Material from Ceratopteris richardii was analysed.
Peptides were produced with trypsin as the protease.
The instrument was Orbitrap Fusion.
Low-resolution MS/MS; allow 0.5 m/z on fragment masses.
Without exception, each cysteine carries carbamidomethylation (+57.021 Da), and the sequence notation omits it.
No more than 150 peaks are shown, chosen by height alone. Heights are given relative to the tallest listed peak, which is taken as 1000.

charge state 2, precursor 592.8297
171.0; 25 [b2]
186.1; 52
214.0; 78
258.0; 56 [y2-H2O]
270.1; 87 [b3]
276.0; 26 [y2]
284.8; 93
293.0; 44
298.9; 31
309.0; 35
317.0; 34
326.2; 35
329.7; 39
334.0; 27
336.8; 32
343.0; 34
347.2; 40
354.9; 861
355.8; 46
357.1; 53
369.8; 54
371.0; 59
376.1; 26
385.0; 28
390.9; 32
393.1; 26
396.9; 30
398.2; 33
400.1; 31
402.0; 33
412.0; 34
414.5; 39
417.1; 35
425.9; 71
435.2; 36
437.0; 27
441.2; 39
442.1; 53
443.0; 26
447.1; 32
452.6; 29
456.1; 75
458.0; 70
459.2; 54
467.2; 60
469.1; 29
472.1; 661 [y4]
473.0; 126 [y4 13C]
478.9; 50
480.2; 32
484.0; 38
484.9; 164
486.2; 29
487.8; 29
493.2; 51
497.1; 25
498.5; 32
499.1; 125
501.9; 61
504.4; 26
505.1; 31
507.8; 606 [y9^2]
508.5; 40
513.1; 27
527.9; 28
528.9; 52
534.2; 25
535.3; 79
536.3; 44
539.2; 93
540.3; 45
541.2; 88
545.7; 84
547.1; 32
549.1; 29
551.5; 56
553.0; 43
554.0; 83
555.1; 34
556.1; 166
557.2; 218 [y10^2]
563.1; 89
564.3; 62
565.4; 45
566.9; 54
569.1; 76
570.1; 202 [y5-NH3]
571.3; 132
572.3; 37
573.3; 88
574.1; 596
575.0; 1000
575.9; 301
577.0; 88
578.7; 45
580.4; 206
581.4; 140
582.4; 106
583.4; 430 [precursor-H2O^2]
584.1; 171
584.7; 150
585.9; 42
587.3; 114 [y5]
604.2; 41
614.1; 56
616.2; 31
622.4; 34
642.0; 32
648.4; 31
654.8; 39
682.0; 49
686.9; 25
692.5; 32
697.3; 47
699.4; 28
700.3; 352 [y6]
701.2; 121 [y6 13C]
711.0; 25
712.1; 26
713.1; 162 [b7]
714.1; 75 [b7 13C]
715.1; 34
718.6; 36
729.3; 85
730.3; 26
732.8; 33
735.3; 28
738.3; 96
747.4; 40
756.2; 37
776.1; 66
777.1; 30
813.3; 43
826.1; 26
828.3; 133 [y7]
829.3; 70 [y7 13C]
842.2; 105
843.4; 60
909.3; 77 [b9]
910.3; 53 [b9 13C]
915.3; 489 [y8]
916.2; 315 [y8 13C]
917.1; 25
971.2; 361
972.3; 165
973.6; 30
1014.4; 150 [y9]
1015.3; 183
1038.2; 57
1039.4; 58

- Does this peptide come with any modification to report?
  Modifications to report: none.

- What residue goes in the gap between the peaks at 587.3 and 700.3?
  Gap 113.0: leucine or isoleucine (L/I), residue mass 113.1.

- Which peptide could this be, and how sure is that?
  AVVSQLDPVEK
How sure: 99%
Also possible: nothing close